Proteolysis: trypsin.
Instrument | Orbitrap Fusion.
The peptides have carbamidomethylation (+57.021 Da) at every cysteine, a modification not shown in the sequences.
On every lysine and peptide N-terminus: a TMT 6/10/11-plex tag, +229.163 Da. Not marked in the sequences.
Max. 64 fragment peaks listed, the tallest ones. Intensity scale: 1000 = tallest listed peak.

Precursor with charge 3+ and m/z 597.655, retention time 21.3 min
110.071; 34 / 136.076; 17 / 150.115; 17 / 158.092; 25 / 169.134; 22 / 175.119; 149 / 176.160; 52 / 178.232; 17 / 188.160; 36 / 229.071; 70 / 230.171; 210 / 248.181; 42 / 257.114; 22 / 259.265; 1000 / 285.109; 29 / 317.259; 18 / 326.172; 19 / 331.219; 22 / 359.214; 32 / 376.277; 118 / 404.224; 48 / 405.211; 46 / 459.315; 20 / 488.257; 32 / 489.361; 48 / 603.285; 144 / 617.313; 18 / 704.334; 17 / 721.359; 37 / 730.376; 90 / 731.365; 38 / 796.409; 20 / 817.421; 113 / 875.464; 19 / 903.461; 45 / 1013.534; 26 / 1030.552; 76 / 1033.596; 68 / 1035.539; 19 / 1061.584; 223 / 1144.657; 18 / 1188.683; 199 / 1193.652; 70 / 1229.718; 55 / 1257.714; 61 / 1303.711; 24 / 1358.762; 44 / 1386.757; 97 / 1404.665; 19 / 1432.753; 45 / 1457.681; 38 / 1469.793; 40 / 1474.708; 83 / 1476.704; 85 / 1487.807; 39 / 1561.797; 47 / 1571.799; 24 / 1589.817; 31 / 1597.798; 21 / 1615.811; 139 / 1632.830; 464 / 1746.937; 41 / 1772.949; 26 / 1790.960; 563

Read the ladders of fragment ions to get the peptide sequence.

The 3+ precursor ion, m/z 597.655, has neutral mass 1789.943 Da.

y ladder, starting at 19.018 for water plus a proton, read from the C-terminus:
y1 175.119: +156.101 = R
y3 405.211: +230.092 = a mass that would fit E + T, or M + V
y 730.376: +325.165 = an open gap
y 1188.683: +458.307 = a mass that would fit K(+229.16) + T
y 1303.711: +115.028 = D
y 1432.753: +129.042 = E
Step from the final y ion to the whole peptide (MH+): 358.20 = E with the terminal +229.16

b ladder, read from the N-terminal end, beginning with a proton (1.007):
b1 359.214: +358.207 = E with the terminal +229.16
b2 488.257: +129.043 = E
b3 603.285: +115.028 = D
b4 704.334: +101.049 = T
b5 1061.584: +357.250 = K(+229.16)
b7 1257.714: +196.130 = a mass that would fit P + V
b8 1386.757: +129.043 = E
b9 1487.807: +101.050 = T
The last b ion falls 285.13 short of MH+ minus water, which corresponds to a mass that would fit E + R, or V + W

b 1487.807 plus y 175.119 differs from the neutral mass plus two protons by 129.03 = E

The steps fix EEDTK{196.130}ETER, where a mass stands for residues that they leave open.

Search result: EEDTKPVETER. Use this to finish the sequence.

- PV: calculated 196.121, observed 196.130
The whole peptide comes to 1789.946 Da, against 1789.943 measured.

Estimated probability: 99%
Matched peaks: y1-NH3 158.09, y1 175.12, intact tag 230.17, internal PVE 326.17, a1 331.22, b1 359.21, y3 405.21, b2 488.26, b3 603.29, b4 704.33, y6 730.38, a5 1033.60, b5 1061.58, y8 1188.68, a7 1229.72, b7 1257.71, y9 1303.71, a8 1358.76, b8 1386.76, y10 1432.75, b9-H2O 1469.79, b9 1487.81, p 1790.96